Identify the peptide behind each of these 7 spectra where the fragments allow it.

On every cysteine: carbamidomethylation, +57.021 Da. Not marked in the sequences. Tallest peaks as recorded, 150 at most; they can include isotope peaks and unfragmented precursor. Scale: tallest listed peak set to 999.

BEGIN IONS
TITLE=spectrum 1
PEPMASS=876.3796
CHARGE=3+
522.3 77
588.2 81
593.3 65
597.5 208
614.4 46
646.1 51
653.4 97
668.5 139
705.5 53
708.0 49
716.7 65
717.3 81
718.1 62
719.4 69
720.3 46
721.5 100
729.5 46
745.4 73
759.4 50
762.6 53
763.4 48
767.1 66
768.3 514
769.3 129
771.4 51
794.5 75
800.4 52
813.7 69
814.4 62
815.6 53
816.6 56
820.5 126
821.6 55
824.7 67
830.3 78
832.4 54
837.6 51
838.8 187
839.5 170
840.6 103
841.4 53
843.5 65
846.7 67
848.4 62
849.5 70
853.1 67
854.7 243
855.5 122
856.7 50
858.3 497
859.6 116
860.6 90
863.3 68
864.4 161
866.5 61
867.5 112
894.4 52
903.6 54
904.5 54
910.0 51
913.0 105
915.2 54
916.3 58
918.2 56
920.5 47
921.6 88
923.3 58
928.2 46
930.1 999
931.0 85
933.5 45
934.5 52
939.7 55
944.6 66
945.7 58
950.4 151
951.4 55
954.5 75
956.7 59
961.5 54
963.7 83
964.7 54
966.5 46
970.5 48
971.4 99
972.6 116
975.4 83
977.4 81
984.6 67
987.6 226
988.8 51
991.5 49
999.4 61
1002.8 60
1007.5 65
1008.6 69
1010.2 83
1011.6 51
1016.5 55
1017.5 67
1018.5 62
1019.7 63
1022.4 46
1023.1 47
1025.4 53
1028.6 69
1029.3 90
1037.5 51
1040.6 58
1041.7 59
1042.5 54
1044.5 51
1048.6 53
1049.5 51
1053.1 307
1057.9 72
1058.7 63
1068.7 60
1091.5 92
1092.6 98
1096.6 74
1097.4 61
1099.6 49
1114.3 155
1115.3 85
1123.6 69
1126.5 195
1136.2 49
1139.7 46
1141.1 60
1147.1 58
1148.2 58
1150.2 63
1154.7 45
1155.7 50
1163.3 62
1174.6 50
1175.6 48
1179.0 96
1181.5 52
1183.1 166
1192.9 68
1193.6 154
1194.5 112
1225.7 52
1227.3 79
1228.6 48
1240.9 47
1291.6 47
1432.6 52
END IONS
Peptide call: TYDCLDPGSNEFLDDYQAFLDK at M+1
Match confidence: 90%
Peak labels: y5 at 593.3, b5 at 653.4, y6 at 721.5, b6 at 768.3, b6 iso1 at 769.3, y7-NH3 at 867.5, y16²⁺ at 930.1, y17²⁺ at 987.6, y8 at 999.4, b18²⁺ at 1053.1, y9 at 1114.3, y9 iso1 at 1115.3, b19²⁺ at 1126.5, b20²⁺ at 1183.1

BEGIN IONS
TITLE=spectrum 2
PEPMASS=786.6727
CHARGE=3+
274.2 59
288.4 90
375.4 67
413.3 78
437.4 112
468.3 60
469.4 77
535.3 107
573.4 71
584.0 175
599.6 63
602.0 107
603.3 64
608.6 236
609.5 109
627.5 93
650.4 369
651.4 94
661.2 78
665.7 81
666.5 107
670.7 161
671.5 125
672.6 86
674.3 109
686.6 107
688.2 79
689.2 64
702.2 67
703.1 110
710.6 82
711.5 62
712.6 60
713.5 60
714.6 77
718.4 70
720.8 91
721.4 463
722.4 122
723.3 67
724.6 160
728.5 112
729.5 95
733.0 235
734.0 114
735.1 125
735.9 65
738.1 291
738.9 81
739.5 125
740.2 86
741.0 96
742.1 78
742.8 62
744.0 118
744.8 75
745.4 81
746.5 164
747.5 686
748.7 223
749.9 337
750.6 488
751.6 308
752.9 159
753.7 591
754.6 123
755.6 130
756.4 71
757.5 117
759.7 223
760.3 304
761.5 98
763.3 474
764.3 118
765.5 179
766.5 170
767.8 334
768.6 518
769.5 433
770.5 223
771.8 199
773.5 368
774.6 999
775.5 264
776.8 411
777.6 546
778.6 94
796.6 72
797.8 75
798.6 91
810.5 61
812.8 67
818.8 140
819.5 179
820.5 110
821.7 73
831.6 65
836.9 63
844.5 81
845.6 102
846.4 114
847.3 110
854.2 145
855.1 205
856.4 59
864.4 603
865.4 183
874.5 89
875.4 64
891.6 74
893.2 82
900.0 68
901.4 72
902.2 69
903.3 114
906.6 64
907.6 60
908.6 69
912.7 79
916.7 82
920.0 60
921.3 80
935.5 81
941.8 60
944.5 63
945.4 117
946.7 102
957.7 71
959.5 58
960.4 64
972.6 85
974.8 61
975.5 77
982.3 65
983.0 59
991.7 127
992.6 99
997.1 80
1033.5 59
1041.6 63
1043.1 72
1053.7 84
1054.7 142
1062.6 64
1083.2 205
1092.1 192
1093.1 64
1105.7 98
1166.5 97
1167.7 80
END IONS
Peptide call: CPENYVTPTTGSDDVADCTVR at M+1
Match confidence: 90%
Peak labels: y2 at 274.2, y3 at 375.4, y4 at 535.3, y5 at 650.4, y5 iso1 at 651.4, y6 at 721.4, y6 iso1 at 722.4, y14²⁺ at 747.5, b14-H2O²⁺ at 760.3, b6 at 763.3, b6 iso1 at 764.3, b7 at 864.4, b7 iso1 at 865.4, y8 at 935.5, b8-NH3 at 944.5, b9 at 1062.6, b20²⁺ at 1092.1

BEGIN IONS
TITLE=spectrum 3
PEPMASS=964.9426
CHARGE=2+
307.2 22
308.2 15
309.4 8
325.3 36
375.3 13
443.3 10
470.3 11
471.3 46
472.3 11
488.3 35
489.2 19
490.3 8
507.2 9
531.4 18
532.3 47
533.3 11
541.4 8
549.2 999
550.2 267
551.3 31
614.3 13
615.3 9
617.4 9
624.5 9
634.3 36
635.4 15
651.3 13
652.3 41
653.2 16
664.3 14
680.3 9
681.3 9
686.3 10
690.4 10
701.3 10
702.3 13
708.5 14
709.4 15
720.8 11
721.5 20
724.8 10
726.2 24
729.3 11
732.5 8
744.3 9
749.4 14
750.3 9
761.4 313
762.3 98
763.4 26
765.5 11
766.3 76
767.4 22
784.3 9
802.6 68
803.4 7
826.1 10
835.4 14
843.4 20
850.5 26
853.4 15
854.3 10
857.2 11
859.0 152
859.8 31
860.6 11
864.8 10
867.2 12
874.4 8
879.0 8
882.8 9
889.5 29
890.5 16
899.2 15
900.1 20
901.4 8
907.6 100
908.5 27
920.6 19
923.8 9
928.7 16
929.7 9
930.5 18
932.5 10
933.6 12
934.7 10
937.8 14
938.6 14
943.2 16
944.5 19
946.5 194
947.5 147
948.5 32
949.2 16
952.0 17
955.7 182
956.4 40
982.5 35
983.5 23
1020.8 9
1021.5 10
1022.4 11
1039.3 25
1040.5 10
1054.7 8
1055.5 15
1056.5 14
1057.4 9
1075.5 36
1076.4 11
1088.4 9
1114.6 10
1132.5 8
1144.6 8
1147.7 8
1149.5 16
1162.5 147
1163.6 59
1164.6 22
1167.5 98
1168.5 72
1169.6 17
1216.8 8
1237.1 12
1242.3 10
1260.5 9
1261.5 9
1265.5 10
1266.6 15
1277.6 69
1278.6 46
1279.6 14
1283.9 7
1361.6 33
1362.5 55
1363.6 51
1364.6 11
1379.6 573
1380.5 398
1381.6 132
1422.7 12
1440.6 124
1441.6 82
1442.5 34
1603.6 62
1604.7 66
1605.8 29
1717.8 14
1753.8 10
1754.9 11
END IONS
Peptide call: NPLYYDSEGKPDPNYR at M+1
Match confidence: 99%
Peak labels: b3-H2O at 307.2, b3 at 325.3, b4-NH3 at 471.3, b4-NH3 iso1 at 472.3, b4 at 488.3, y4-NH3 at 532.3, y4-NH3 iso1 at 533.3, y4 at 549.2, y4 iso1 at 550.2, b5-NH3 at 634.3, b5-NH3 iso1 at 635.4, y6 at 761.4, y6 iso1 at 762.3, b6 at 766.3, b6 iso1 at 767.4, y14²⁺ at 859.0, y7 at 889.5, y7 iso1 at 890.5, y15²⁺ at 907.6, y8 at 946.5, y8 iso1 at 947.5, parent-H2O²⁺ at 955.7, b8 at 982.5, b8 iso1 at 983.5, b9 at 1039.3, b9 iso1 at 1040.5, y9 at 1075.5, y9 iso1 at 1076.4, y10 at 1162.5, y10 iso1 at 1163.6, b10 at 1167.5, b10 iso1 at 1168.5, y11 at 1277.6, y11 iso1 at 1278.6, b12-H2O at 1361.6, b12-NH3 at 1362.5, b12-NH3 iso1 at 1363.6, b12 at 1379.6, b12 iso1 at 1380.5, y12 at 1440.6, y12 iso1 at 1441.6, y13 at 1603.6, y13 iso1 at 1604.7

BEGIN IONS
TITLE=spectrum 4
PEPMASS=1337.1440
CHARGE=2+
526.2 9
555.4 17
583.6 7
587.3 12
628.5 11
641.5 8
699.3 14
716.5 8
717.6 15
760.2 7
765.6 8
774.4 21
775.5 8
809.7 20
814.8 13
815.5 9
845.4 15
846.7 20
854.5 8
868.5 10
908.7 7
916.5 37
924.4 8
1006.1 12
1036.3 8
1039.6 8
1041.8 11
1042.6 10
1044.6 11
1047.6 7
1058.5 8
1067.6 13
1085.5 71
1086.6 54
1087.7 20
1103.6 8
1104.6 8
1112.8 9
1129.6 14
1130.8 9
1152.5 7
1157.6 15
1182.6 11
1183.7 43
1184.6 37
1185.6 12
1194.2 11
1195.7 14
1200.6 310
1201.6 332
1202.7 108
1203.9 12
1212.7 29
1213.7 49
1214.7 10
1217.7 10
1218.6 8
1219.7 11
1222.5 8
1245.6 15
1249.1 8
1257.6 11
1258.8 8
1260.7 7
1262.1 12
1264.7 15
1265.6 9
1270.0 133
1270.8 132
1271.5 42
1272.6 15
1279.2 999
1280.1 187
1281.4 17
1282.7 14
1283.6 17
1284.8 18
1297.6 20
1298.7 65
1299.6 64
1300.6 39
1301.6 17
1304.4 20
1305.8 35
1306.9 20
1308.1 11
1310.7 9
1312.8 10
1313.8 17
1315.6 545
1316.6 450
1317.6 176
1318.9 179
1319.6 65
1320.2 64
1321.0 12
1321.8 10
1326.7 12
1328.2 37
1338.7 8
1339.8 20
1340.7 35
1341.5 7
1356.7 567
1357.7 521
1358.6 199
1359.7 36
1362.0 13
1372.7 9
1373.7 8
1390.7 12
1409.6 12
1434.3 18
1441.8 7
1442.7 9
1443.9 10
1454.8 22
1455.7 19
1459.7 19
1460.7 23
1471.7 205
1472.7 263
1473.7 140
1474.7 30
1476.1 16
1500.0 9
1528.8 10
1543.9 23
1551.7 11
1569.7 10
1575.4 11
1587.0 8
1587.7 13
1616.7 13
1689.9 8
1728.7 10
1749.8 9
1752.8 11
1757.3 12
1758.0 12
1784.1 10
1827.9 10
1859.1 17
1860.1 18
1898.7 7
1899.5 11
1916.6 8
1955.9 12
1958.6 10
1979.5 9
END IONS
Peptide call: DRPGQFIGTIDDGSPAQAAGLQEGDR at M+2
Match confidence: 45%
Not ruled out: DRPGQFIGTIDDGSPAQ[+0.9840]AAGLQEGDR at M+1, probability 40%
Peak labels, taking the likeliest candidate: y7 at 774.4, y7 iso1 at 775.5, y9 at 916.5, b10 at 1085.5, b10 iso1 at 1086.6, b11-NH3 at 1183.7, b11-NH3 iso1 at 1184.6, b11 at 1200.6, y12 at 1212.7, y25-H2O²⁺ or y25-NH3²⁺ at 1270.0, b12-NH3 at 1298.7, b12 at 1315.6, b12 iso1 at 1316.6, y14 at 1356.7, y14 iso1 at 1357.7, y15-NH3 at 1454.8, y15-NH3 iso1 at 1455.7, y15 at 1471.7

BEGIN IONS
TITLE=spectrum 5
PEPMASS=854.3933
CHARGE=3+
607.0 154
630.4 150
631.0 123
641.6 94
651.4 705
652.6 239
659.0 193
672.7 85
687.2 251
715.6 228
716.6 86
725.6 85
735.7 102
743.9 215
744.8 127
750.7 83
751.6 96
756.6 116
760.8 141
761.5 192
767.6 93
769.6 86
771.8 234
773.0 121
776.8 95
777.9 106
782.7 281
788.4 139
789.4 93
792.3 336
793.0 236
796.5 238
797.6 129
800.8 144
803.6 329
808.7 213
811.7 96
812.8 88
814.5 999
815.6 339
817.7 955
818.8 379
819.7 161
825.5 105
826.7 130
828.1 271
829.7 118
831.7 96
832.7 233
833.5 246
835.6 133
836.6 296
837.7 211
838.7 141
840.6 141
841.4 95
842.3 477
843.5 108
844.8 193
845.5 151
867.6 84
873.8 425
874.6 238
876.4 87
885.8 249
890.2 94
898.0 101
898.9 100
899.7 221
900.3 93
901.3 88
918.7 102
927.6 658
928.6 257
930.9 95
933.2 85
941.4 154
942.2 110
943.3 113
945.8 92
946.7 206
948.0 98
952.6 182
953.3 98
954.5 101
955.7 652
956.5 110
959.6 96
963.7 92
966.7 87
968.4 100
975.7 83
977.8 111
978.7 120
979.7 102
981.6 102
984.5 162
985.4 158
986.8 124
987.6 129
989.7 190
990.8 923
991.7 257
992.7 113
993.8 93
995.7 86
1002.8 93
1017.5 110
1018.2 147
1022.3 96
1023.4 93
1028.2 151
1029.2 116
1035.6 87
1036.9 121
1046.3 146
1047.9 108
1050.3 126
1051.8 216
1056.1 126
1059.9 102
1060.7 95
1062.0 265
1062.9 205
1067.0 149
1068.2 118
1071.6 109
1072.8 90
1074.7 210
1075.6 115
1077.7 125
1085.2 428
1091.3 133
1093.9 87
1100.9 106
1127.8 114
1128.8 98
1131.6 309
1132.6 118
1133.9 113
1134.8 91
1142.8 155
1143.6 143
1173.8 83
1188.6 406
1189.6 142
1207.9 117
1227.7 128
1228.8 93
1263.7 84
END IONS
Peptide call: YDIPVHVDCCLGGFLYPFMEK at M+1
Match confidence: 99%
Peak labels: y5 at 651.4, y5 iso1 at 652.6, y6 at 814.5, y6 iso1 at 815.6, b14²⁺ at 817.7, b15²⁺ at 873.8, y7 at 927.6, y7 iso1 at 928.6, b16²⁺ at 955.7, y8 at 1074.7, y8 iso1 at 1075.6, b18²⁺ at 1077.7, y18²⁺ at 1085.2, y9 at 1131.6, y9 iso1 at 1132.6, y10 at 1188.6, y10 iso1 at 1189.6

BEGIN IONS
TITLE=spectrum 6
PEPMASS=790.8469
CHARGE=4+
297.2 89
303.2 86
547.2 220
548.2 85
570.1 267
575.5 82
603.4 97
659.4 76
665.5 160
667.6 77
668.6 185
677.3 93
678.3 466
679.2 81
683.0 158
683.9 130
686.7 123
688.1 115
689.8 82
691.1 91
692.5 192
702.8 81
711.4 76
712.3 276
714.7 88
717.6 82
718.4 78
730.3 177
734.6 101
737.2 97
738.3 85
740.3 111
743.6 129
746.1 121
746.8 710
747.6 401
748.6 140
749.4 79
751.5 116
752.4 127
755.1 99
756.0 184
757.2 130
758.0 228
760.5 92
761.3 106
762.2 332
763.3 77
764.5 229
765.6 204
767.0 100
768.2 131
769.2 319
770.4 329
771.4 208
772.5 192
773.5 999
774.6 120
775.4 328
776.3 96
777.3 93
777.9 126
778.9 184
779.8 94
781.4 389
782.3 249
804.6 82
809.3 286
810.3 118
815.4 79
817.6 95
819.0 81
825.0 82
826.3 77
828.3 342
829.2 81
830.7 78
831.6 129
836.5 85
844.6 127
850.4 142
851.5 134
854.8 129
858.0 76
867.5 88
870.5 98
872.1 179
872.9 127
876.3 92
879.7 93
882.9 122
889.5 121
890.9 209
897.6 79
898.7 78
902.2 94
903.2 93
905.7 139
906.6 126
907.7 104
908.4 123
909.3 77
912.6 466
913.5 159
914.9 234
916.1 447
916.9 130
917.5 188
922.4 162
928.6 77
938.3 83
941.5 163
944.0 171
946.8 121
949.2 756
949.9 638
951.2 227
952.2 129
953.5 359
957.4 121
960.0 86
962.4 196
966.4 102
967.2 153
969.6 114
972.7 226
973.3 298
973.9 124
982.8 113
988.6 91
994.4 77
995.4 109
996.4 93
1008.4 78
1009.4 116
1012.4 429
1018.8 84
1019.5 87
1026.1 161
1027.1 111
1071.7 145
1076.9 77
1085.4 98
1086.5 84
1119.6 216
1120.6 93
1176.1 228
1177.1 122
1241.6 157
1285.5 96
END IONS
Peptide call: DQAPHDADTGTNLYGHHPFYLMMEDAGR at M+1
Match confidence: 98%
Peak labels: y3 at 303.2, y5 at 547.2, y5 iso1 at 548.2, y6 at 678.3, y6 iso1 at 679.2, b20³⁺ at 746.8, y7 at 809.3, y7 iso1 at 810.3, b22³⁺ at 828.3, y14²⁺ at 830.7, b8 at 850.4, y15²⁺ at 912.6, b17²⁺ at 916.1, y8 at 922.4, y25³⁺ at 949.2, b25³⁺ at 953.5, b10 at 1008.4, y17²⁺ at 1026.1, y18²⁺ at 1076.9, y9 at 1085.4, y9 iso1 at 1086.5, b20²⁺ at 1119.6, b21²⁺ at 1176.1, b22²⁺ at 1241.6

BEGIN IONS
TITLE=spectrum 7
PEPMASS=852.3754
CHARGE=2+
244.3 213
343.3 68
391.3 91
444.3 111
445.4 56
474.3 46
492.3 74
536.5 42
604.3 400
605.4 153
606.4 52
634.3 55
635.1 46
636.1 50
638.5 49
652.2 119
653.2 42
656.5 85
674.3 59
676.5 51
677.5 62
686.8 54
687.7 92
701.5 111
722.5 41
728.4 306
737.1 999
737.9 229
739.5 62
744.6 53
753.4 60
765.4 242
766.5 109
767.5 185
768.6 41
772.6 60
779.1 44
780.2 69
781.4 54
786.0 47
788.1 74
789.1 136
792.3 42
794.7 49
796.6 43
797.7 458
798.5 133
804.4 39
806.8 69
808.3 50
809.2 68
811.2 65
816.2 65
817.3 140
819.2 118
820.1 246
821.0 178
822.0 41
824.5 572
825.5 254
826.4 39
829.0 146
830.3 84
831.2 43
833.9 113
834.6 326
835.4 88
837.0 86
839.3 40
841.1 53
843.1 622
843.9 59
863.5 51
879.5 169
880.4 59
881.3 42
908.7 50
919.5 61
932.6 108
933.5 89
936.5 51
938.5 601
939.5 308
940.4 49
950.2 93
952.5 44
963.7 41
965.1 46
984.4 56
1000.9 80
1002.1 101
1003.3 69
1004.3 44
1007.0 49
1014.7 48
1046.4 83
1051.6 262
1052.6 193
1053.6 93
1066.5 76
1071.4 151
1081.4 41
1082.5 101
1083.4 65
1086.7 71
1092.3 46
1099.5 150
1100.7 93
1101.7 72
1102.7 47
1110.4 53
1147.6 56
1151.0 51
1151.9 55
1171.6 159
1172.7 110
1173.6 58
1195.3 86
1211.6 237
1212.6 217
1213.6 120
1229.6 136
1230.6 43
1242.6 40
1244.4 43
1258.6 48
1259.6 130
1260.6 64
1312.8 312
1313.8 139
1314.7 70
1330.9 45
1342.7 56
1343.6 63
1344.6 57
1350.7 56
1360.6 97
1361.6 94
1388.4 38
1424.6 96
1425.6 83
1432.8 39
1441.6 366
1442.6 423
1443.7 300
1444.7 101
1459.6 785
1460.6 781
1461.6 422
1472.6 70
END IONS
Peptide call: MVCTCLNGYCTVPK at M+1
Match confidence: 98%
Peak labels: y2 at 244.3, y3 at 343.3, b3 at 391.3, y4 at 444.3, b4-H2O at 474.3, b4 at 492.3, y5 at 604.3, y5 iso1 at 605.4, b5-H2O at 634.3, b5 at 652.2, b5 iso1 at 653.2, y12²⁺ at 737.1, b6 at 765.4, b6 iso1 at 766.5, y6 at 767.5, y6 iso1 at 768.6, y7 at 824.5, y7 iso1 at 825.5, parent-H2O²⁺ at 843.1, b7 at 879.5, b7 iso1 at 880.4, b8-NH3 at 919.5, b8 at 936.5, y8 at 938.5, y8 iso1 at 939.5, y9 at 1051.6, y9 iso1 at 1052.6, b9-H2O at 1081.4, b9-NH3 at 1082.5, b9-NH3 iso1 at 1083.4, b9 at 1099.5, b9 iso1 at 1100.7, y10 at 1211.6, y10 iso1 at 1212.6, b10-NH3 at 1242.6, b10 at 1259.6, b10 iso1 at 1260.6, y11 at 1312.8, y11 iso1 at 1313.8, b11-NH3 at 1343.6, b11-NH3 iso1 at 1344.6, b11 at 1360.6, b11 iso1 at 1361.6, b12-H2O at 1441.6, b12-NH3 at 1442.6, b12-NH3 iso1 at 1443.7, b12 at 1459.6, b12 iso1 at 1460.6, y12 at 1472.6

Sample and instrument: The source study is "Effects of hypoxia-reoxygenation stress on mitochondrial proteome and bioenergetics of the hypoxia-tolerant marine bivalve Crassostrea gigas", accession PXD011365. The sample under study is from Magallana gigas. Digestion: trypsin. The fragment scans are low resolution (about ±0.5 m/z).